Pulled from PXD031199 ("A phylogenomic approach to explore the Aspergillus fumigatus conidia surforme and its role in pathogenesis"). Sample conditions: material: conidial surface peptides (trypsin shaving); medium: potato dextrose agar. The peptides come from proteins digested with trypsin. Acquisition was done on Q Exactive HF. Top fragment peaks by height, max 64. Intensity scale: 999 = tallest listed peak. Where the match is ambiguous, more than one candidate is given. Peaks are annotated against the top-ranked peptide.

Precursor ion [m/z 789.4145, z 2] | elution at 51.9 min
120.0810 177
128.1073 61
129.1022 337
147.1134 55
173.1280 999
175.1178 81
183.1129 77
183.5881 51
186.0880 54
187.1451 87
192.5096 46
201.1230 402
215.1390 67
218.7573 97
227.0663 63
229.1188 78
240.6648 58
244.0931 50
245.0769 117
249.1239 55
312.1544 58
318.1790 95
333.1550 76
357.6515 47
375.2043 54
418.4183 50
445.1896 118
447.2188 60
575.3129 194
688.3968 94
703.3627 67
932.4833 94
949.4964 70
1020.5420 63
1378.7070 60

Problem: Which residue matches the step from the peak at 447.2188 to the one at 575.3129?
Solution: Here the gap is 128.0941, a match for lysine (K) with its residue mass of 128.0950.

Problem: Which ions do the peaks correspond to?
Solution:
  120.0810 imm F
  129.1022 y1-H2O
  147.1134 y1
  173.1280 a2
  183.1129 b2-H2O
  186.0880 int(AN)
  201.1230 b2
  227.0663 int(ED-H2O)
  229.1188 int(VE)
  244.0931 int(EN)
  245.0769 int(ED)
  312.1544 b3-H2O
  318.1790 y3
  333.1550 int(ANF)
  375.2043 int(NFI)
  445.1896 b4
  447.2188 y4
  575.3129 y5
  688.3968 y6
  932.4833 y8-NH3
  949.4964 y8
  1020.5420 y9

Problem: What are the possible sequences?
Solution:
* TVEDLANFIKENGK | very high

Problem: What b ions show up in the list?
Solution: b2 and b4.

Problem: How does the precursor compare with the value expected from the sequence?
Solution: Against the calculated m/z of 789.4121, the error is +3.0 ppm.

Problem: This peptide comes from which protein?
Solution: Protein disulfide-isomerase (Aud_000729, A0A8E0QGQ2, Aspergillus udagawae), residues 459 to 472 (not unique: other genes encoding it, 6).